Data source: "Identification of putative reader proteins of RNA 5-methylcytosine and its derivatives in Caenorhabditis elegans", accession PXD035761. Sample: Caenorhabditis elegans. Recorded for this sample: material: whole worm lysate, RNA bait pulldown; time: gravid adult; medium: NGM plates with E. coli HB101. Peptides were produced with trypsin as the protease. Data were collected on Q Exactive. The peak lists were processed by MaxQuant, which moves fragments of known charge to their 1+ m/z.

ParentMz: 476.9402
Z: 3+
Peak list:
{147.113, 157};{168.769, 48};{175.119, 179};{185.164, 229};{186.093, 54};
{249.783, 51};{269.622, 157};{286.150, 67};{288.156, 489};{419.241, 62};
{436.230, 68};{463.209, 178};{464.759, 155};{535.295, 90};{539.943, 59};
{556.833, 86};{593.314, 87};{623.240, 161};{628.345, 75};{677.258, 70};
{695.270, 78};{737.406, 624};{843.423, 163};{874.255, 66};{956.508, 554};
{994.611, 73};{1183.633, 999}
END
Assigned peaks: y1 +K 147.11 | b4++ 288.16 | b7 +GPN 843.42 | b8 +I 956.51 | b9++ +I 535.30 | b10 +N 1183.63 | y8-NH3++ 419.24 | y11-NH3++ 628.35
Proposed sequence: RRFDGPNIINVK (very strong, 99%)
Molecular formula: C63H105N21O17
Mass error: -0.7 ppm
Matched intensity: 51%
Cleavages seen: 6 of 11
Species: Caenorhabditis elegans
Measured neutral mass: 1427.799 Da